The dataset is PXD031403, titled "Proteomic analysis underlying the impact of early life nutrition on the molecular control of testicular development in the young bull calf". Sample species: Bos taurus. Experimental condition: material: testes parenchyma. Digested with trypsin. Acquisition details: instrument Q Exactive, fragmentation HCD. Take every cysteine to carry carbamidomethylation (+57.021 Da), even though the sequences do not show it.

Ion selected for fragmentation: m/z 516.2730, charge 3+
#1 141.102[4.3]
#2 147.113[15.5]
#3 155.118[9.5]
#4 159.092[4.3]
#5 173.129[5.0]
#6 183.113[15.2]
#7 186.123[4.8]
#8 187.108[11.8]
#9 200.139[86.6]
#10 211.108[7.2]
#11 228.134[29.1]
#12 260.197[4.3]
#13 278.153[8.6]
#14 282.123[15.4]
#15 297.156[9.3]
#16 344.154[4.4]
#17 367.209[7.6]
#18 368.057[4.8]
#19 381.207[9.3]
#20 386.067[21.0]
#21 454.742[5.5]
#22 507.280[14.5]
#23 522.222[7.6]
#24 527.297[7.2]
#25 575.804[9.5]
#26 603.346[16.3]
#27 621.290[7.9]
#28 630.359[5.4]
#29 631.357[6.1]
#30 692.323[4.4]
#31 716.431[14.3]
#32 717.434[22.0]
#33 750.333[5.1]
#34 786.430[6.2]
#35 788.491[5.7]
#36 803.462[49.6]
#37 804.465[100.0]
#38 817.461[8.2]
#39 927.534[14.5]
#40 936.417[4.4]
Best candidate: REIQPHFLEYSK, probability 0.65
Neutral mass: 1545.797 Da
Peak labels: [(147.113, "y(1)+"), (527.297, "b(4)+"), (381.207, "b(6)++"), (454.742, "b(7)++"), (575.804, "b(9)++")]